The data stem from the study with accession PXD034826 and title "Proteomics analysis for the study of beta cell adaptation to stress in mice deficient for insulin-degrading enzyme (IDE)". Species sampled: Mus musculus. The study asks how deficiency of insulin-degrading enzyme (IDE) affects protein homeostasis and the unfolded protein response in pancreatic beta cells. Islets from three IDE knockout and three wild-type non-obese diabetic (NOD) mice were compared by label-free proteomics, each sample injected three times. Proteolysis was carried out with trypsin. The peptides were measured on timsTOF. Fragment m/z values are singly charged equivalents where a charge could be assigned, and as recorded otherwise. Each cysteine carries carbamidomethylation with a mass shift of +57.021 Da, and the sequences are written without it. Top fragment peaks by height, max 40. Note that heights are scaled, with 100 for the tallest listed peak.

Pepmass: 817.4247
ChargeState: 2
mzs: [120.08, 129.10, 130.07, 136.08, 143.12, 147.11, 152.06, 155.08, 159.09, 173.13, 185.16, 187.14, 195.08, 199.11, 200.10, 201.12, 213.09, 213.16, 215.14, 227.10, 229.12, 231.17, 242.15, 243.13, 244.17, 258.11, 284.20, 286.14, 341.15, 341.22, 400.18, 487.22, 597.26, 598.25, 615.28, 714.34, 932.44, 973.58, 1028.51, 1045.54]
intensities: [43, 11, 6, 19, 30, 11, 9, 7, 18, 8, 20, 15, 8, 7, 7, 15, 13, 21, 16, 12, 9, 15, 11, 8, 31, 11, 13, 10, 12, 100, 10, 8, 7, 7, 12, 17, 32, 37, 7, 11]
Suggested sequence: VLAQNSGFDLQETLV
Chance of being right: 0.85
Competing matches: none close
Modified residues: none
Bonds covered: 5 of 14
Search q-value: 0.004
Taxon: Mus musculus
Termini: one end was not made by the enzyme
Order not fixed by the main ion series: V1-L2, Q4-D9, Q11-T13, L14-V15
Identified fragments:
| m/z | ion |
|---|---|
| 231.17 | y2 |
| 213.16 | b2 |
| 284.20 | b3 |
| 932.44 | b9 |
| 1045.54 | b10 |
| 1028.51 | b10-NH3 |
| 185.16 | a2 |
| 120.08 | imm. F |